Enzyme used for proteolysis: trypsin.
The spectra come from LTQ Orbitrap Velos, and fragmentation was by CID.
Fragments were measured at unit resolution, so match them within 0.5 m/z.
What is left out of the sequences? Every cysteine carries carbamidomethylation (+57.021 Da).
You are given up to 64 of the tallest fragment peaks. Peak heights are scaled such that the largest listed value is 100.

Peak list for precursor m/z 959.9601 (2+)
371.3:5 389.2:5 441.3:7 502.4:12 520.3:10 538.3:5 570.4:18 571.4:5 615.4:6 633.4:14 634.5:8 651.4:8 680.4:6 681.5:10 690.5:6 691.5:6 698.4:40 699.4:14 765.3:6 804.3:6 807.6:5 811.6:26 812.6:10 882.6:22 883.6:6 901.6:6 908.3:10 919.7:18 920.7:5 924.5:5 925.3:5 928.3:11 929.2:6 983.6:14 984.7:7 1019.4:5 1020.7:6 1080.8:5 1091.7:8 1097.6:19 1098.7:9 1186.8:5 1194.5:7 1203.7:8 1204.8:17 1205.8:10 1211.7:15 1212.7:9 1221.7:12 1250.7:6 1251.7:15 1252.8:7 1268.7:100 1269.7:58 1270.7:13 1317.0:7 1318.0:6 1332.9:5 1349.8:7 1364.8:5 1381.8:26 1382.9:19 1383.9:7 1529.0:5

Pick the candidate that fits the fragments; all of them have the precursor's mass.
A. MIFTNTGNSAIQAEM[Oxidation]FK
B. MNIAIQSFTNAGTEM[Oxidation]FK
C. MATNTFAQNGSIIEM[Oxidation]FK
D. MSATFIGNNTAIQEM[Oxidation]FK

D; MSATFIGNNTAIQEM[Oxidation]FK.

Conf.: 0.99
Ion assignments: 441.3 y3 | 520.3 b5-H2O | 538.3 b5 | 570.4 y4 | 571.4 y4 13C | 633.4 b6-H2O | 651.4 b6 | 681.5 y5-NH3 | 690.5 b7-H2O | 698.4 y5 | 699.4 y5 13C | 811.6 y6 | 812.6 y6 13C | 882.6 y7 | 883.6 y7 13C | 983.6 y8 | 984.7 y8 13C | 1020.7 b10-NH3 | 1091.7 b11-NH3 | 1097.6 y9 | 1098.7 y9 13C | 1203.7 b12-H2O | 1211.7 y10 | 1212.7 y10 13C | 1221.7 b12 | 1250.7 y11-H2O | 1251.7 y11-NH3 | 1252.8 y11-NH3 13C | 1268.7 y11 | 1269.7 y11 13C | 1349.8 b13 | 1364.8 y12-NH3 | 1381.8 y12 | 1382.9 y12 13C | 1529.0 y13